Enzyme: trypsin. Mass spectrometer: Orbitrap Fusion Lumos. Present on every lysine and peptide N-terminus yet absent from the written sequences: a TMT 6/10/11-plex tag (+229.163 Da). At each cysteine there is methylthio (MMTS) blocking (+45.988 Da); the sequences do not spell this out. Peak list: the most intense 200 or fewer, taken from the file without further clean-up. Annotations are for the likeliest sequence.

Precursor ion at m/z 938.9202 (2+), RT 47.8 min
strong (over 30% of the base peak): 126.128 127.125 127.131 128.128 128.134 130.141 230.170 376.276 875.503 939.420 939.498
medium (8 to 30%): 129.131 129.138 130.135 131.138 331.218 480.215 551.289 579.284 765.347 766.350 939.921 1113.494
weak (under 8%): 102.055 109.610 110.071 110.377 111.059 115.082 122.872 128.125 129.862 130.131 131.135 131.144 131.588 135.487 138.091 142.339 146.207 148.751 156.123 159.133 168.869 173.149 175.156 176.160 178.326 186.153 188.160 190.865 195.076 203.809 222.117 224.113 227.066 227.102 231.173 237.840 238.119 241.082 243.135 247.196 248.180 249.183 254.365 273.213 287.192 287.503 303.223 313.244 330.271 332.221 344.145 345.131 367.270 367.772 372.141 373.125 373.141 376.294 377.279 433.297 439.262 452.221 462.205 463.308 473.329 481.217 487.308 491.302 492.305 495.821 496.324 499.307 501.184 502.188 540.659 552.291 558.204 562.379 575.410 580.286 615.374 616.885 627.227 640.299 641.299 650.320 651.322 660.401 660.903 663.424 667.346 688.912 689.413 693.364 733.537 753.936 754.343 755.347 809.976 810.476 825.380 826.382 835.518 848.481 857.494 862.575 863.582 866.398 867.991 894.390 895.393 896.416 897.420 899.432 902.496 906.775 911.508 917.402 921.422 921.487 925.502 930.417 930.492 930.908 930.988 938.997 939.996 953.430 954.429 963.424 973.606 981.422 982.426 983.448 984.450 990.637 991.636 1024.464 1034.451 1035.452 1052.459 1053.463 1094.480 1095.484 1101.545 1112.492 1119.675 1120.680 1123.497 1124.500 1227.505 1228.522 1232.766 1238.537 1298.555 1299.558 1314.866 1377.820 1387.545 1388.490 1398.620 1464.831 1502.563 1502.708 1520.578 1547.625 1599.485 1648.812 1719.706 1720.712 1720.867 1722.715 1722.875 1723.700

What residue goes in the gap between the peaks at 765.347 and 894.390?
The separation is 129.043, consistent with glutamate (E) at residue mass 129.043.

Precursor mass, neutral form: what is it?
Result 1875.826 Da; calc: (m/z − 1.00728) × 2.

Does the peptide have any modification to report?
Nope.

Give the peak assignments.
- 376.276: y1 +K
- 491.302: y2 +D
- 640.299: y3 +C
- 754.343: y4 +N
- 825.380: y5 +A
- 896.416: y6 +A
- 983.448: y7 +S
- 1112.492: y8 +E
- 1298.555: y10 +AD
- 331.218: b1 +T
- 480.215: b2 +C
- 579.284: b3 +V
- 650.320: b4 +A
- 765.347: b5 +D
- 894.390: b6 +E
- 981.422: b7 +S
- 1052.459: b8 +A
- 1123.497: b9 +A
- 1094.480: y8-H2O
- 462.205: b2-H2O
- 1034.451: b8-H2O
- 303.223: a1
- 452.221: a2
- 551.289: a3
- 866.398: a6
- 953.430: a7
- 1024.464: a8
- 102.055: imm E
- 230.170: intact tag
- 126.128: reporter
- 127.125: reporter
- 127.131: reporter
- 128.125: reporter
- 128.128: reporter
- 128.134: reporter
- 129.131: reporter
- 129.138: reporter
- 130.131: reporter
- 130.135: reporter
- 130.141: reporter
- 131.135: reporter
- 131.138: reporter
- 131.144: reporter
- 231.173: intact tag isotope
- 332.221: b1 isotope
- 377.279: y1 isotope
- 481.217: b2 isotope
- 492.305: y2 isotope
- 552.291: a3 isotope
- 580.286: b3 isotope
- 641.299: y3 isotope
- 651.322: b4 isotope
- 755.347: y4 isotope
- 766.350: b5 isotope
- 826.382: y5 isotope
- 954.429: a7 isotope
- 982.426: b7 isotope
- 1035.452: b8-H2O isotope
- 1053.463: b8 isotope
- 1095.484: y8-H2O isotope

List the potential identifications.
  TCVADESAANCDK (prob. 99%)

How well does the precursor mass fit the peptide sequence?
Expected m/z 938.9193; deviation +0.9 ppm.

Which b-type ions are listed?
b1, b2, b3, b4, b5, b6, b7, b8 and b9.

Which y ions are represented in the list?
y1, y2, y3, y4, y5, y6, y7, y8 and y10.

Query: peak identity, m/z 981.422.
The peak at m/z 981.422 belongs to b7, i.e. the first 7 residues (TCVADES), charge 1+.